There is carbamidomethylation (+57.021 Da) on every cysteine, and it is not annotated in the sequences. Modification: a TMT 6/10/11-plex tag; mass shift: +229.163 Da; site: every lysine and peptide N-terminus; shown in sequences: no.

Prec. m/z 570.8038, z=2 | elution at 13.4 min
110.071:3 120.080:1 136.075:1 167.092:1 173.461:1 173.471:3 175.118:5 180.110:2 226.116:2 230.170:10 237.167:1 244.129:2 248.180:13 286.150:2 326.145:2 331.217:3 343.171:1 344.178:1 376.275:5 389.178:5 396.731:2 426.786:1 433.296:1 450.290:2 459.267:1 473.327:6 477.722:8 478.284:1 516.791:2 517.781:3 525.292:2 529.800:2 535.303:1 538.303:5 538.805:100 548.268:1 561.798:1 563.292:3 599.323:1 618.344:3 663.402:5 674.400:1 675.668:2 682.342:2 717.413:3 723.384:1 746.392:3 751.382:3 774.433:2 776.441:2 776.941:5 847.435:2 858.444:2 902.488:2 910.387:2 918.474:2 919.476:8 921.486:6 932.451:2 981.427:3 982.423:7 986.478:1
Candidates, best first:
1) TFGM[Oxidation]VGQR, probability 90%
Mods: oxidation on M4 | Matched intensity: 52% | Cleavages seen: 5 of 7 | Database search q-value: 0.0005 | Source protein: Hydrolase-like protein (CTHT_0039780, G0S4D4) | Species: Chaetomium thermophilum
Annotation:
110.071 3 unknown
120.080 1 F immonium
136.075 1 unknown
167.092 1 unknown
173.461 1 unknown
173.471 3 unknown
175.118 5 y1
180.110 2 unknown
226.116 2 unknown
230.170 10 whole tag
237.167 1 unknown
244.129 2 unknown
248.180 13 unknown
286.150 2 y2-NH3
326.145 2 unknown
331.217 3 b1
343.171 1 y3-NH3
344.178 1 unknown
376.275 5 unknown
389.178 5 unknown
396.731 2 unknown
426.786 1 unknown
433.296 1 unknown
450.290 2 a2
459.267 1 y4
473.327 6 unknown
477.722 8 unknown
478.284 1 b2
516.791 2 unknown
517.781 3 unknown
525.292 2 unknown
529.800 2 unknown
535.303 1 b3
538.303 5 unknown
538.805 100 precursor-CH4SO++
548.268 1 unknown
561.798 1 precursor-H2O++
563.292 3 unknown
599.323 1 y6-CH4SO
618.344 3 b4-CH4SO
663.402 5 unknown
674.400 1 unknown
675.668 2 unknown
682.342 2 b4
717.413 3 b5-CH4SO
723.384 1 unknown
746.392 3 y7-CH4SO
751.382 3 unknown
774.433 2 b6-CH4SO
776.441 2 unknown
776.941 5 unknown
847.435 2 unknown
858.444 2 unknown
902.488 2 b7-CH4SO
910.387 2 unknown
918.474 2 unknown
919.476 8 unknown
921.486 6 unknown
932.451 2 unknown
981.427 3 unknown
982.423 7 unknown
986.478 1 unknown

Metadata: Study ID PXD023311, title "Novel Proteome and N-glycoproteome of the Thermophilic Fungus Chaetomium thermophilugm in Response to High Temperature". The sample comes from Thermochaetoides thermophila. Peptides were generated by digestion with trypsin. The mass spectrometer used was Q Exactive Plus, with HCD as the fragmentation method.